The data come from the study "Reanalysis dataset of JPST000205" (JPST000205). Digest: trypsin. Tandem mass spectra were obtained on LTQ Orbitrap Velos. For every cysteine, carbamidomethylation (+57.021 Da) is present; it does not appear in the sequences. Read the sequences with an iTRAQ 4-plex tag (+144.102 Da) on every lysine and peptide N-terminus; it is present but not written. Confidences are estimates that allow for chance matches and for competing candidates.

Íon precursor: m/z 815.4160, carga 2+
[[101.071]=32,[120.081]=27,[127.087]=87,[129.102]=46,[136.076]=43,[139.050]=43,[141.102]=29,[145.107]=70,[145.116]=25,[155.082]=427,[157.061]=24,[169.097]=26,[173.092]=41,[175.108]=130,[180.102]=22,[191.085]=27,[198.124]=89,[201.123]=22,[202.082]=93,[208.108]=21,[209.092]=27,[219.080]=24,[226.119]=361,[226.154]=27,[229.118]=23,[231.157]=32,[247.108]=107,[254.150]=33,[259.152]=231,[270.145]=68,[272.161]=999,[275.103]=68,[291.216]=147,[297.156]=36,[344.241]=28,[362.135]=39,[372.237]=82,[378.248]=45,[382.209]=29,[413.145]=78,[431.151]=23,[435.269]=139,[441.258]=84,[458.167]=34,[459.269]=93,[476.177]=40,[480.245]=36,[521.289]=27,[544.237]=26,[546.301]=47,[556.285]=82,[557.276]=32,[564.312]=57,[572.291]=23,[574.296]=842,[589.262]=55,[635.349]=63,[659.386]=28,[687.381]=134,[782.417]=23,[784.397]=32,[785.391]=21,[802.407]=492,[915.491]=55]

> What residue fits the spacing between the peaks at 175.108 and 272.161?
The two peaks differ by 97.053; this matches proline (P), residue mass 97.053.

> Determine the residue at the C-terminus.
V = valine.

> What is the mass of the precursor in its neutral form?
First m/z − 1.00728, then × 2: 1628.817 Da.

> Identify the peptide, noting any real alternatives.
NLSDIDLM[Oxidation]APQPGV - almost certain

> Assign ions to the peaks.
101.07: Imm-Q
127.09: int. PG-CO
141.10: int. AP-CO
155.08: int. PG
169.10: int. AP
175.11: y2
191.09: int. M[Oxidation]A-CO
198.12: int. PQ-CO
201.12: int. LS
219.08: int. M[Oxidation]A
226.12: int. PQ
229.12: int. DI
231.16: a1
254.15: y3-H2O
259.15: b1
272.16: y3
297.16: int. APQ
344.24: a2
372.24: b2
382.21: y4-H2O
441.26: b3-H2O
459.27: b3
480.25: y5-NH3
546.30: a4
556.29: b4-H2O
574.30: b4
659.39: a5
687.38: b5
784.40: b6-H2O
802.41: b6
915.49: b7

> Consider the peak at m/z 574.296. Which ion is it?
For m/z 574.296, the assignment is b4: the first 4 residues (NLSD), charge 1+.

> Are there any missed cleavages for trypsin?
Missed sites: 0.

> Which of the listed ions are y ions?
y2 and y3.

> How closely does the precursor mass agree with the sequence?
Error -1.7 ppm vs. calculated m/z 815.4174.